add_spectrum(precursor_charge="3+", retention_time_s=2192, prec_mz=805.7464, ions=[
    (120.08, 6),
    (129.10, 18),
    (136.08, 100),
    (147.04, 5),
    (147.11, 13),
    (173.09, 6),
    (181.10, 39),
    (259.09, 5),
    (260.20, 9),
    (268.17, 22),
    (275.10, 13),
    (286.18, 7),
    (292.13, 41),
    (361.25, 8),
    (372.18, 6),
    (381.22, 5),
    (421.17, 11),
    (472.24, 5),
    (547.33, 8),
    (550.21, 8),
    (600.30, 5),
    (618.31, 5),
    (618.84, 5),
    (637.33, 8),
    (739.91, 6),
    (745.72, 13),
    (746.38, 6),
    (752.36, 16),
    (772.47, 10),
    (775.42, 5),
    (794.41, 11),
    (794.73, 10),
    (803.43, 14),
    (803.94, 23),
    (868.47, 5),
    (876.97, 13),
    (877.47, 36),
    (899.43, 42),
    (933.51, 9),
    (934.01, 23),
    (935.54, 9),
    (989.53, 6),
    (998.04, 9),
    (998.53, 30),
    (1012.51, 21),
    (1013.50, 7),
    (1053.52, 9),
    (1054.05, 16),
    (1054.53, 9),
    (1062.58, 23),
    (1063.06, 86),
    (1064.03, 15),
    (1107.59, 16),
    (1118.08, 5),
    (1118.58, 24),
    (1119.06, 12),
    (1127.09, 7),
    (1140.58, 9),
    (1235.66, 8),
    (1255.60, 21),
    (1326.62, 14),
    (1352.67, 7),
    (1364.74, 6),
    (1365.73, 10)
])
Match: YQEELFGAIEKGDYPKWTLK
Conf.: 99%
Other candidates: none found
PTMs: none
Molecular formula: C114H167N25O33
Calculated mass: 2414.2158 Da
Matched intensity: 40%
Protein: catalase (Celly_3031, F0RDA6)
Organism: Cellulophaga lytica
Precursor neutral mass: 2414.217 Da
Fragment matches:
136.08: immonium Y
292.13: b2
803.94: y14++ iso1
129.10: y1-H2O
1054.05: y18-NH3++
1107.59: y9
803.43: y14++
147.11: y1
876.97: y15++
275.10: b2-NH3
421.17: b3
772.47: y6
1365.73: y11 iso1
935.54: y7
933.51: y16++
260.20: y2
998.04: y17++
547.33: y4
361.25: y3
1235.66: y10
550.21: b4
372.18: int(EEL)
1364.74: y11
120.08: immonium F
989.53: y17-NH3++
1118.08: y19-NH3++
Looks chimeric with: ATLADQLFDANAYAK (2+), giving b2 173.09, b3 286.18, y3 381.22, b5 472.24, b6 600.30, y6 637.33, y7 752.36, y8 899.43, y9 1012.51, y11 1255.60

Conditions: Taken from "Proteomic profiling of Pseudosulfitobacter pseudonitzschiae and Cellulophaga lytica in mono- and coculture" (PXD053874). Species listed for the study: Cellulophaga lytica and Pseudosulfitobacter pseudonitzschiae. The sample: material: cells from agar colonies; medium: RMAR agar (1.2% agar). The proteins had been digested by trypsin. Instrument: Orbitrap Exploris 480; fragmentation: HCD.